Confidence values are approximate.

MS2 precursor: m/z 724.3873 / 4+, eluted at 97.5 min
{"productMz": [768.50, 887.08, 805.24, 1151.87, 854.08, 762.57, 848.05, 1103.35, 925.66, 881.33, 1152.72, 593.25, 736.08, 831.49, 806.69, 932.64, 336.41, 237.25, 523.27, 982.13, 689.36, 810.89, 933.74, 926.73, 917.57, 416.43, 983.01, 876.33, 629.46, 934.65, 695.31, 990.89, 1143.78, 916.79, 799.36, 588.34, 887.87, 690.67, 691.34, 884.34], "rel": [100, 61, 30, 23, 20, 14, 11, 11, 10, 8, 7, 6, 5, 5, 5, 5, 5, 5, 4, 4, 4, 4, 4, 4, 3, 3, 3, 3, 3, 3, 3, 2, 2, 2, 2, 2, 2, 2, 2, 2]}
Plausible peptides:
* VHVEQPPQIVRPPWADLTNEGDRLK [firm]
Modifications: none
Calculated mass: 2893.5199 Da
Mass error: +0.1 ppm
Share of listed intensity explained: 81%
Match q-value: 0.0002
Organism: Drosophila melanogaster
Order not shown by the fragments: V1-H2, E4-Q5, P7-Q8, I9-R11, P12-D16, N19-E20, G21-D22, R23-K25
Identified fragments: 237.25 = b2+; 336.41 = b3+; 416.43 = y3+; 588.34 = y5+; 593.25 = b5+; 762.57 = y20-H2O+++ or y20-NH3+++; 768.50 = y20+++; 805.24 = y21-H2O+++ or y21-NH3+++; 806.69 = y14++; 831.49 = y7+; 848.05 = y22-H2O+++; 854.08 = y22+++; 887.08 = y23+++; 925.66 = b16++; 932.64 = y8+; 990.89 = y17++; 1103.35 = y19++; 1151.87 = y20++

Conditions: Species sampled: Drosophila melanogaster. Sample details: material: whole larvae; genotype: act-Gal4, Gal80ts > UAS-Ihog-RFP; treatment: RFP-Trap pull-down of Ihog-RFP; time: 18 h transgene expression; extract: RFP-Trap immunoprecipitate. Protease used: trypsin. Instrument: LTQ Orbitrap Velos (fragmentation by CID). Fragment tolerance: 0.5 m/z.